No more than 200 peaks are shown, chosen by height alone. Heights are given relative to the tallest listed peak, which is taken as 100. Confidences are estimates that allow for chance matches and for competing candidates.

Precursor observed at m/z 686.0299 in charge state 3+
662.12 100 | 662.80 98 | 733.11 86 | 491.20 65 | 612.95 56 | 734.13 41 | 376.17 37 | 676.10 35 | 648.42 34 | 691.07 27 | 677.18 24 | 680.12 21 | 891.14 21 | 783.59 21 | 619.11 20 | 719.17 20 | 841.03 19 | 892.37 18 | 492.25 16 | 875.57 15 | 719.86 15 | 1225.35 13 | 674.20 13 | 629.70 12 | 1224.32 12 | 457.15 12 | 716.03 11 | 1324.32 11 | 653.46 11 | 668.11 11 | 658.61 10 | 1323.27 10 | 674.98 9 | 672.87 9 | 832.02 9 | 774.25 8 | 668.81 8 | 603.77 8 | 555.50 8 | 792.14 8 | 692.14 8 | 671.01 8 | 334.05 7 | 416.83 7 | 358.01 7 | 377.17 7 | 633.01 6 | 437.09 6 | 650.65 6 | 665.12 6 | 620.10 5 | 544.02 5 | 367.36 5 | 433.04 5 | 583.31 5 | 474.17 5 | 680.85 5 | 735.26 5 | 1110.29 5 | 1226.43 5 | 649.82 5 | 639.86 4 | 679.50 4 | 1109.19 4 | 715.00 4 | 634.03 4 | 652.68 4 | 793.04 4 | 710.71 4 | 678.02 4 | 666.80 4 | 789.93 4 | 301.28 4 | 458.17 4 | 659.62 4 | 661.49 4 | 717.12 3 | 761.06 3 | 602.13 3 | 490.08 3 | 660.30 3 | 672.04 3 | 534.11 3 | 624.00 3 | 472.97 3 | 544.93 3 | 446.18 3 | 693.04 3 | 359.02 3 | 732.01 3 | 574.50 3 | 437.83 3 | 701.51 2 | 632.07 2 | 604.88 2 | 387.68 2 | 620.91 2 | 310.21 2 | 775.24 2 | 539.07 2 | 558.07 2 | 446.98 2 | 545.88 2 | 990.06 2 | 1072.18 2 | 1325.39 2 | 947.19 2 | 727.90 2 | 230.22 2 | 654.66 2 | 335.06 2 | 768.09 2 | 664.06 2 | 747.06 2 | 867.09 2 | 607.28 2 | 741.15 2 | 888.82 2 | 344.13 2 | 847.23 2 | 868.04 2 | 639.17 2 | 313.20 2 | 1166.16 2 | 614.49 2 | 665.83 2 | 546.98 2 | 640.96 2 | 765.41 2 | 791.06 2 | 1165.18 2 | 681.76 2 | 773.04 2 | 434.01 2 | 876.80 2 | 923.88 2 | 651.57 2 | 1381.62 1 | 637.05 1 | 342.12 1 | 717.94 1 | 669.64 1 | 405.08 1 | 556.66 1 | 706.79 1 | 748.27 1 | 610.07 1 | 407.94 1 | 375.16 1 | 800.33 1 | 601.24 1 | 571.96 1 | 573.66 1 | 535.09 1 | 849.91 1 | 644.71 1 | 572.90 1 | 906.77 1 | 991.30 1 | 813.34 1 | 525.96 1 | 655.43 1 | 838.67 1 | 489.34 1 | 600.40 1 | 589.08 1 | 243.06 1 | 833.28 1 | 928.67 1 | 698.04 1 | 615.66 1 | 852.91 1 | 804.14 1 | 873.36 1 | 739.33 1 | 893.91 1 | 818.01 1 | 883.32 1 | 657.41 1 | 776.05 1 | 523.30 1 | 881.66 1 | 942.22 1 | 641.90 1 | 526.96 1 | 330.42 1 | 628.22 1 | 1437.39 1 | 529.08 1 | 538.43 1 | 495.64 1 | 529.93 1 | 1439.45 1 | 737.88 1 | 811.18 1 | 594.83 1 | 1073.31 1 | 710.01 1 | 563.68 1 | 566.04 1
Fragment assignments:
- y1, 376.17
- y2, 491.20
- y3, 619.11
- y4, 676.10
- y5, 733.11
- y7, 947.19
- b2, 457.15
- b3, 544.02
- b4, 691.07
- b5, 792.14
- b6, 891.14
- b7, 1109.19
- b8, 1224.32
- b8^2, 612.95
- b9, 1323.27
- b9^2, 662.12
- b11^2, 719.17
- b12^2, 783.59
- b13^2, 841.03
- y5-NH3, 716.03
- b4-NH3 or y10-H2O^2, 674.20
- b5-H2O or b12-H2O^2, 774.25
- y6 or b13-H2O^2, 832.02
- prec-H2O^3, 680.12
- y1+i, 377.17
- b2+i, 458.17
- y2+i, 492.25
- y3+i, 620.10
- b4+i, 692.14
- y5-NH3+i, 717.12
- y5+i, 734.13
- b5+i, 793.04
Likeliest peptide: (+229.16)-NISFTVW(+31.99)DVGGQDK(+229.16) (90%)
Molecular formula: C86[13C]8H144N20[15N]2O29
Intensity explained: 52%
Cleavages seen: 12 of 13
Order not shown by the fragments: N1-I2

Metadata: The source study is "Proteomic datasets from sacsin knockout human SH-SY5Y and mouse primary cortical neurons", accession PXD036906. Material from Mus musculus was analysed. The peptides result from digestion with trypsin. Fragmentation: CID. Fragment m/z values are accurate only to about 0.5.